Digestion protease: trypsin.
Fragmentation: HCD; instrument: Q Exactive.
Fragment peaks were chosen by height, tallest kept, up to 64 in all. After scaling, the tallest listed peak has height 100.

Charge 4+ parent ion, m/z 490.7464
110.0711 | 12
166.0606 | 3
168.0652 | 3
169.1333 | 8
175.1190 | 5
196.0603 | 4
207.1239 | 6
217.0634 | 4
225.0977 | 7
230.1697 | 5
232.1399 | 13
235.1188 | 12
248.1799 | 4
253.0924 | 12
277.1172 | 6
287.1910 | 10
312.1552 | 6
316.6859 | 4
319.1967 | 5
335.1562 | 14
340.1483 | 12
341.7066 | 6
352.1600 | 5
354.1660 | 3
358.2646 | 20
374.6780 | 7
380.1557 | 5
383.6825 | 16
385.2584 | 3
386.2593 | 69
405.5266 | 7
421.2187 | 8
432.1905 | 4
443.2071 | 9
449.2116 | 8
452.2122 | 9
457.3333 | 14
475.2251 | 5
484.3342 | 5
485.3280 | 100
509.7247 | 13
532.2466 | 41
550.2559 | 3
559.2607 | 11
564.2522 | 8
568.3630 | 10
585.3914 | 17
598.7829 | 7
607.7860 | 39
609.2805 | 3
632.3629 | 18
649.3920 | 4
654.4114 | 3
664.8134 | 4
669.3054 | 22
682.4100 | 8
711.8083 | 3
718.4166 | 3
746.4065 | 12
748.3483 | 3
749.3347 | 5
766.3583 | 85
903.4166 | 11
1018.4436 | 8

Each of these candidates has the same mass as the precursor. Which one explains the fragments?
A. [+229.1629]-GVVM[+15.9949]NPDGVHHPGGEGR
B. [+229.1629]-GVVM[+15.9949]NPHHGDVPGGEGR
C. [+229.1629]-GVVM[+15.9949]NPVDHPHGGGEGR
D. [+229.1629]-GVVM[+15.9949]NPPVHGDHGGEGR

C, sequence [+229.1629]-GVVM[+15.9949]NPVDHPHGGGEGR. b and y ions matched to peaks: 12 for A, 12 for B, 21 for C and 12 for D.

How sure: 99%
Identified fragments: 110.0711: Imm-H; 175.1190: y(1); 207.1239: internal-HP-CO; 225.0977: internal-DH-CO; 230.1697: tag ion; 232.1399: y(2); 235.1188: internal-HP; 253.0924: internal-DH; 287.1910: b(1); 312.1552: internal-PVD; 335.1562: y(7) 2+; 352.1600: internal-VDH; 358.2646: a(2); 374.6780: y(8)-H2O 2+; 383.6825: y(8) 2+; 386.2593: b(2); 405.5266: y(12) 3+; 443.2071: y(9)-H2O 2+; 449.2116: internal-PVDH; 452.2122: y(9) 2+; 457.3333: a(3); 475.2251: y(5); 485.3280: b(3); 509.7247: y(10) 2+; 532.2466: y(6); 550.2559: y(11)-H2O 2+; 559.2607: y(11) 2+; 568.3630: b(4)-CH4SO; 598.7829: y(12)-H2O 2+; 607.7860: y(12) 2+; 632.3629: b(4); 664.8134: y(13) 2+; 669.3054: y(7); 682.4100: b(5)-CH4SO; 746.4065: b(5); 748.3483: y(8)-H2O; 749.3347: y(8)-NH3; 766.3583: y(8); 903.4166: y(9); 1018.4436: y(10)